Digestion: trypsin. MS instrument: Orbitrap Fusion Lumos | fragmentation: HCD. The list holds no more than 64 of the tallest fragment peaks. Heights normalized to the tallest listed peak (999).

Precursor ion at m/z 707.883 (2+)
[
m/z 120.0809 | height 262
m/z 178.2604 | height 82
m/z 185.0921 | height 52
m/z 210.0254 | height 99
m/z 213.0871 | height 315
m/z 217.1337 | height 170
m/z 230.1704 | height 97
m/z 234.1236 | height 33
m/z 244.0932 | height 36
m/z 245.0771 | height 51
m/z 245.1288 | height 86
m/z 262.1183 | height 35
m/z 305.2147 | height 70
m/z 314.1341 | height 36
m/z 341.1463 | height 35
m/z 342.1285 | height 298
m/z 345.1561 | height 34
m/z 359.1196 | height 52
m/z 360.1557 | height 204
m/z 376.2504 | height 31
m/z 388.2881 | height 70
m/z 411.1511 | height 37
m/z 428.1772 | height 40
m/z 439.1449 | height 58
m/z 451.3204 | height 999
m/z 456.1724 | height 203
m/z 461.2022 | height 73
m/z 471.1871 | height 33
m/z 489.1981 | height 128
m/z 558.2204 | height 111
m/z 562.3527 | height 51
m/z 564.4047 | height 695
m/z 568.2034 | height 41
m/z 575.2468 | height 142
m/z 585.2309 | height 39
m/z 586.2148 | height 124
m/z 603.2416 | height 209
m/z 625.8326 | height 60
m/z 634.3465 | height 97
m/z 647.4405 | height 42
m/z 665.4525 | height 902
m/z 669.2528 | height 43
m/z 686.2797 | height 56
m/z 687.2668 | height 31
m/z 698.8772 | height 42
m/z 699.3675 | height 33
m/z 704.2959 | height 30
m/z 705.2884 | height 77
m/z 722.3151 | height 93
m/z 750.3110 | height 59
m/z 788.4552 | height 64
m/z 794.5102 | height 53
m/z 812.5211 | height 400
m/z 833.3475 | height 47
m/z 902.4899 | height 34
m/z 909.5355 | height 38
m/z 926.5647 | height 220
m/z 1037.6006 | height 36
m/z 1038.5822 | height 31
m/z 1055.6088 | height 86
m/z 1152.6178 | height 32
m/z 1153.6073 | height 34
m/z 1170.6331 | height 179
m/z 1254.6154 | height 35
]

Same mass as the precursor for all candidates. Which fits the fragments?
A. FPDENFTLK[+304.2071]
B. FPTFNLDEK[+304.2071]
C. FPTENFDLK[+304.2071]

A. Count of matched b and y ions: 13 for A, 4 for B and 5 for C.

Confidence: 99%
Fragment matches: 451.3204 -> y1+, 665.4525 -> y3+, 564.4047 -> y2+, 812.5211 -> y4+, 213.0871 -> int(PD), 342.1285 -> int(PDE), 120.0809 -> immonium F, 926.5647 -> y5+, 603.2416 -> b5+, 360.1557 -> b3+, 456.1724 -> int(PDEN), 1170.6331 -> y7+, 217.1337 -> a2+, 575.2468 -> a5+, 489.1981 -> b4+, 586.2148 -> b5-NH3+, 634.3465 -> y8++, 722.3151 -> a6+, 245.1288 -> b2+, 1055.6088 -> y6+, 461.2022 -> a4+, 305.2147 -> intact tag, 625.8326 -> y8-NH3++, 750.3110 -> b6+, 794.5102 -> y4-H2O+, 359.1196 -> int(DEN), 185.0921 -> int(PD-CO), 245.0771 -> int(DE), 833.3475 -> b7-H2O+, 647.4405 -> y3-H2O+, 698.8772 -> p-H2O++, 585.2309 -> b5-H2O+, 909.5355 -> y5-NH3+, 1037.6006 -> y6-H2O+, 244.0932 -> int(EN), 262.1183 -> int(NF), 1153.6073 -> y7-NH3+, 234.1236 -> int(NF-CO), 471.1871 -> b4-H2O+, 699.3675 -> p-NH3++, 1152.6178 -> y7-H2O+, 1038.5822 -> y6-NH3+